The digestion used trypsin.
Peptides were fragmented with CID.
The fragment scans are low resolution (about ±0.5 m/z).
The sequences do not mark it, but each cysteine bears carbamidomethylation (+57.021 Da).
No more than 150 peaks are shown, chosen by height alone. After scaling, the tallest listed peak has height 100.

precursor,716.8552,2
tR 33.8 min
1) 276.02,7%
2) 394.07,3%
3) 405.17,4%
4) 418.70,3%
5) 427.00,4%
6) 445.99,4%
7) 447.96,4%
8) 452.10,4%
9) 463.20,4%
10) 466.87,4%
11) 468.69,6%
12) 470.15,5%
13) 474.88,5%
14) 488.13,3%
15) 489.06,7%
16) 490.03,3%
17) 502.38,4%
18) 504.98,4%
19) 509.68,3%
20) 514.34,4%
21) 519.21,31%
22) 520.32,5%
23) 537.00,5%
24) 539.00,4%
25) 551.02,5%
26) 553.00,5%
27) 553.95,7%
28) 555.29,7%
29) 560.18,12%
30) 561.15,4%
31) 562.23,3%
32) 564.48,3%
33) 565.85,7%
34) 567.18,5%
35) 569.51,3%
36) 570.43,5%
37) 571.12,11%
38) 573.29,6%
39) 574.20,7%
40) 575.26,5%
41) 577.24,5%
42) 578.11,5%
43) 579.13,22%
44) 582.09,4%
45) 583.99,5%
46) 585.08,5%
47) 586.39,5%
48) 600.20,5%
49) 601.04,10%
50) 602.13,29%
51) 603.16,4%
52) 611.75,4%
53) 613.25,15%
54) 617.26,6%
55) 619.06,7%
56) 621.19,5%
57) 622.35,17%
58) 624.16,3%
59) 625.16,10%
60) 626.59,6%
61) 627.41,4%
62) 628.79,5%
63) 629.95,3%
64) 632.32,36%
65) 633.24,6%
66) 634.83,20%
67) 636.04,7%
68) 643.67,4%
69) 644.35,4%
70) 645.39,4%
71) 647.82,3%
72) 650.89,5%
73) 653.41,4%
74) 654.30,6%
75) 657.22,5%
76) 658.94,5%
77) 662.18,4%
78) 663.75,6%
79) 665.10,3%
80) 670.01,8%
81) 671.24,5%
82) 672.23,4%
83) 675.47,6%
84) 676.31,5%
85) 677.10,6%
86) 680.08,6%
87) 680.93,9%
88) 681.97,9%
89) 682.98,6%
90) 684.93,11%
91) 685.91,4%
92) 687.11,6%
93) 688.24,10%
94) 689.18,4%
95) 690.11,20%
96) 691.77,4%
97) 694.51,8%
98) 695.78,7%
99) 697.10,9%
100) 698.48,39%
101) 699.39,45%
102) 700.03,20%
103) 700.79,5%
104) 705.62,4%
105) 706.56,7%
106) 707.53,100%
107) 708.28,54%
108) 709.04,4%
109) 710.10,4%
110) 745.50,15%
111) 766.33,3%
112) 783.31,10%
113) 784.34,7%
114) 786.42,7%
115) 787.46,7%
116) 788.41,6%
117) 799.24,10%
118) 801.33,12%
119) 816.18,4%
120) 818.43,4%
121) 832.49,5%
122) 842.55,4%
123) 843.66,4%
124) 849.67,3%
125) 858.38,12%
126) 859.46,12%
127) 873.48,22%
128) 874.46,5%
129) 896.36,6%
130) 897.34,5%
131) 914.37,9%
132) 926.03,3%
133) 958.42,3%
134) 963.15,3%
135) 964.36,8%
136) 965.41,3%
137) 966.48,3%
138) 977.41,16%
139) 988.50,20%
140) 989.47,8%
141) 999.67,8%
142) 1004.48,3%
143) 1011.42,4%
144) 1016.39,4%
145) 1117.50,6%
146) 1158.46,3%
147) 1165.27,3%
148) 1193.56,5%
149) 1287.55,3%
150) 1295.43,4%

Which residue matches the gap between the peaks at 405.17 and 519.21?
For a gap of 114.04, the match is asparagine (N), with residue mass 114.04.

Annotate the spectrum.
405.17 [y3]; 519.21 [y4]; 520.32 [y4 iso1]; 560.18 [b6]; 561.15 [b6 iso1]; 632.32 [y5]; 633.24 [y5 iso1]; 688.24 [b7]; 689.18 [b7 iso1]; 707.53 [precursor-H2O^2+]; 745.50 [y6]; 783.31 [b8-H2O]; 801.33 [b8]; 873.48 [y7]; 874.46 [y7 iso1]; 914.37 [b9]; 988.50 [y8]; 989.47 [y8 iso1]; 1011.42 [b10-NH3]

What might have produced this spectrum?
{"TGASQDQILNETR": "99%"}

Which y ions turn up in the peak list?
y3, y4, y5, y6, y7 and y8.

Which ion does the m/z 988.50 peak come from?
The identity of the m/z 988.50 peak is y8: the last 8 residues (DQILNETR), charge 1+.

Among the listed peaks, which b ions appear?
b6, b7, b8 and b9.

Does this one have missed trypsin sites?
None.